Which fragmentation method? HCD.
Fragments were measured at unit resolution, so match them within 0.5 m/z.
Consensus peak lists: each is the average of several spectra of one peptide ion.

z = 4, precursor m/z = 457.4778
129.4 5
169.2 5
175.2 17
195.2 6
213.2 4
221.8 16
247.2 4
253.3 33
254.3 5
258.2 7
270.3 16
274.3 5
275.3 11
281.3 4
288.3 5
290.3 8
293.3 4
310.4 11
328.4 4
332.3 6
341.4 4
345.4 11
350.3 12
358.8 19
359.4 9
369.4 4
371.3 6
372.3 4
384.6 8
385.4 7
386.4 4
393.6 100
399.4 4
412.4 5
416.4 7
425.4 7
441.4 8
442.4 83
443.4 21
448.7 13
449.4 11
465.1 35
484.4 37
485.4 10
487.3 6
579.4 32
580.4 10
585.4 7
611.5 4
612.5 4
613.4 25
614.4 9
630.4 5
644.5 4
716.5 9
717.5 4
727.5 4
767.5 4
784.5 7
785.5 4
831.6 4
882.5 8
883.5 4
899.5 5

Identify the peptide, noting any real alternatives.
LRVDENGDPDHHPAVR (firm)

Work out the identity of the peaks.
ion	m/z
y4	442.4
b4	484.4
y8++	465.1
b2-NH3	253.3
y5	579.4
b5	613.4
y4 iso1	443.4
y6++	358.8
y1	175.2
y4++	221.8
b2	270.3
y12+++	448.7
y8+++	310.4
y3	345.4
y5 iso1	580.4
b4 iso1	485.4
y6	716.5
b5 iso1	614.4
b8-NH3	882.5
y5++	290.3
a5	585.4
b7	784.5
y4-NH3	425.4
b8	899.5
y2	274.3
b6	727.5
b7-NH3	767.5
y7	831.6
b7 iso1	785.5
b8-NH3 iso1	883.5
a3	341.4
b3	369.4
y6 iso1	717.5

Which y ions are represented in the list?
y1, y2, y3, y4, y5, y6, y7, y8 and y12.

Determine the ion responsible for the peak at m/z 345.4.
The peak at m/z 345.4 comes from y3, that is, the last 3 residues (AVR), charge 1+.

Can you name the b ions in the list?
b2, b3, b4, b5, b6, b7 and b8.